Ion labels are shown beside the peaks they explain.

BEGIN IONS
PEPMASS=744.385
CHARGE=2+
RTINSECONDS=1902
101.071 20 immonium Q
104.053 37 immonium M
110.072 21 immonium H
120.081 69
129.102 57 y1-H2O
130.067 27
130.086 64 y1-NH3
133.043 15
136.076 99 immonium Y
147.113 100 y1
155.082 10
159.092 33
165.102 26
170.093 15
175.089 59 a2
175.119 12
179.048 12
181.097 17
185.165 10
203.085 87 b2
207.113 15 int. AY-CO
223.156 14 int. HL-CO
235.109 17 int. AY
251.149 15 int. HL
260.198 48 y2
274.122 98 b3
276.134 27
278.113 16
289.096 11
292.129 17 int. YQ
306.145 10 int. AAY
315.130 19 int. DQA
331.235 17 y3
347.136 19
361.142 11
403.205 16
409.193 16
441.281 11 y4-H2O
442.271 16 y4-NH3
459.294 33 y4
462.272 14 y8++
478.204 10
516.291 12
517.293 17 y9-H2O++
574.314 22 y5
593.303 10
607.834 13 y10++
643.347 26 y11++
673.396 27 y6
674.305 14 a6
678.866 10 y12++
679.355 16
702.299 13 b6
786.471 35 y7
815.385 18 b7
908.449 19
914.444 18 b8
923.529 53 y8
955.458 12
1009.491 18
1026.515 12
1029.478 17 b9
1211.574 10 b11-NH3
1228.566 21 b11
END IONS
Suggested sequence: MAAYQHLVDQAIK - 0.99
Mods: none
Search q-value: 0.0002
Stretches of unproven order: Y4-Q5

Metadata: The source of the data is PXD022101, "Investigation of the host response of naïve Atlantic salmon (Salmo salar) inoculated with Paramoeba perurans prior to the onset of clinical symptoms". Sampled organism(s): Salmo salar. The sample: material: blood serum. Proteolysis was carried out with trypsin. Spectra were recorded on Q Exactive using HCD fragmentation.